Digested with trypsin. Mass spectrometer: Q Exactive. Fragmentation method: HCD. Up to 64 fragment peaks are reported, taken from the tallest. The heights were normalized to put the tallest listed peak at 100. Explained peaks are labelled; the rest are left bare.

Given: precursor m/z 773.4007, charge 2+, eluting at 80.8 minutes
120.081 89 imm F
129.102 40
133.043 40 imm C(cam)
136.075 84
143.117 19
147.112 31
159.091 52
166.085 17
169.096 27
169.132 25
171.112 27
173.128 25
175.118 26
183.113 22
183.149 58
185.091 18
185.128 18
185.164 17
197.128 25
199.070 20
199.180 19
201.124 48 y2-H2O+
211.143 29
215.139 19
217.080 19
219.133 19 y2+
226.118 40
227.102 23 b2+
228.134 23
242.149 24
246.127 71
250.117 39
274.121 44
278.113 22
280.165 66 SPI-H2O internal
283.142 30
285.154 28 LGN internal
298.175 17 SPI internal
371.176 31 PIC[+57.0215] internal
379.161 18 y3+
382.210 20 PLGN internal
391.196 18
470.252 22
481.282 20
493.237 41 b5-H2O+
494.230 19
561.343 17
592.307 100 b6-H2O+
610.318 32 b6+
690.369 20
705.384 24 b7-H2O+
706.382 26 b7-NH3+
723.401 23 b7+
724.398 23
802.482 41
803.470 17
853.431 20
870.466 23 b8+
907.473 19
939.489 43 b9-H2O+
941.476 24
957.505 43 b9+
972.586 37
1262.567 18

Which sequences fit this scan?
EPLGNVLFSPIC[+57.0215]LS (99%)

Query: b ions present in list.
b2, b6, b7, b8 and b9.

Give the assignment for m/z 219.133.
For m/z 219.133, the assignment is y2+: the last 2 residues (LS), charge 1+.

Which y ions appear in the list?
y2 and y3.

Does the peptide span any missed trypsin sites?
No, none.